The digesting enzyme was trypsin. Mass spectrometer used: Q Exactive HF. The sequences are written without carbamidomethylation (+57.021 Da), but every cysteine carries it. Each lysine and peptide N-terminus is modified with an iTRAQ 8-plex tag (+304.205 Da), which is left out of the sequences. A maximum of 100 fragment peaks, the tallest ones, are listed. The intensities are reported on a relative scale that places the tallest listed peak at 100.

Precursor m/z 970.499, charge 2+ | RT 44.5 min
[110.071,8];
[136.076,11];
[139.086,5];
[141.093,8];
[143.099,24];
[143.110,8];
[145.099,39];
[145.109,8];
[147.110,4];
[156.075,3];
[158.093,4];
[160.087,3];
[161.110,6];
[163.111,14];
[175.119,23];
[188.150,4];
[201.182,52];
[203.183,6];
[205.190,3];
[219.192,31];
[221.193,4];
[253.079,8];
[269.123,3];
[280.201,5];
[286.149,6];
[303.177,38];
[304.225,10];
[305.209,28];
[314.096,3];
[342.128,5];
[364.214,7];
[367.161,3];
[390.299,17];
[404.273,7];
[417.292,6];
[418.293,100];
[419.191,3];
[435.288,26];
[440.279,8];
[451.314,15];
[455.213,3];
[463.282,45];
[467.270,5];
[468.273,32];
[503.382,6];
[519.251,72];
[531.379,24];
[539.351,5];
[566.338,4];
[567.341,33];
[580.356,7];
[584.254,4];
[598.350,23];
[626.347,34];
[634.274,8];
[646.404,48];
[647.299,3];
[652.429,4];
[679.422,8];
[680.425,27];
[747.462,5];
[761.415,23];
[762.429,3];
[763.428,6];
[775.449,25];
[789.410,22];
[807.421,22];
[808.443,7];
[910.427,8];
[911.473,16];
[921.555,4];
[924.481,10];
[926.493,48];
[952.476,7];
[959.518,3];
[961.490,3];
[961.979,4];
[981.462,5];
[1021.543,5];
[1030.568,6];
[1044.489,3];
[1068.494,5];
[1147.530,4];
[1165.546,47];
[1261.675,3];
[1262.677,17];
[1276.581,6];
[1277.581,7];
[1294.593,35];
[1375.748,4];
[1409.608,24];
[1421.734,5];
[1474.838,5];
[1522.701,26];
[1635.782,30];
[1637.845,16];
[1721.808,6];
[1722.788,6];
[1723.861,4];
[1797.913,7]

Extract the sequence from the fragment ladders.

From precursor m/z 970.499 and charge 2+, the neutral mass comes to 1938.983 Da.

With water plus a proton (19.018) as the starting point, the y ladder from the C-terminus reads:
y1 175.119: +156.101 = R
y2 303.177: +128.058 = Q
y4 519.251: +216.074 = a mass that would fit D + T, or E + S
y5 634.274: +115.023 = D
y7 910.427: +276.153 = a mass that would fit L/I + Y
y8 981.462: +71.035 = A
y9 1068.494: +87.032 = S
y10 1165.546: +97.052 = P
y11 1294.593: +129.047 = E
y12 1409.608: +115.015 = D
y13 1522.701: +113.093 = L/I
Beyond the last y ion, up to the whole peptide (MH+): 417.29 = L/I with the terminal +304.21

From the N-terminus, the b series, with one proton (1.007) as its origin:
b1 418.293: +417.286 = L/I with the terminal +304.21
b2 531.379: +113.086 = L/I
b3 646.404: +115.025 = D
b4 775.449: +129.045 = E
b(n) 1030.568: +255.119 = residues left unassigned
b(n) 1421.734: +391.166 = residues left unassigned

Sequence with mass gaps: LLDEPSA<gap 276.153>D<gap 216.074>QR. Each L may be isoleucine.

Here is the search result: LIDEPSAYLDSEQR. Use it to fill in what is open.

276.153 Da is YL, whose residues add up to 276.147.
216.074 Da is SE, whose residues add up to 216.075.
Whole peptide: calculated 1938.984 Da, measured 1938.983.

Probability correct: 99%
Peak identities:
- 136.076: Imm-Y
- 158.093: y1-NH3
- 175.119: y1
- 286.149: y2-NH3
- 303.177: y2
- 342.128: DEP internal
- 390.299: a1
- 418.293: b1
- 419.191: PSAY internal
- 455.213: IDEP internal
- 503.382: a2
- 519.251: y4
- 531.379: b2
- 634.274: y5
- 646.404: b3
- 647.299: PSAYLD internal
- 775.449: b4
- 910.427: y7
- 961.490: precursor-H2O 2+
- 961.979: precursor-NH3 2+
- 981.462: y8
- 1030.568: b7
- 1068.494: y9
- 1147.530: y10-H2O
- 1165.546: y10
- 1276.581: y11-H2O
- 1277.581: y11-H2O M+1
- 1294.593: y11
- 1409.608: y12
- 1421.734: b10
- 1522.701: y13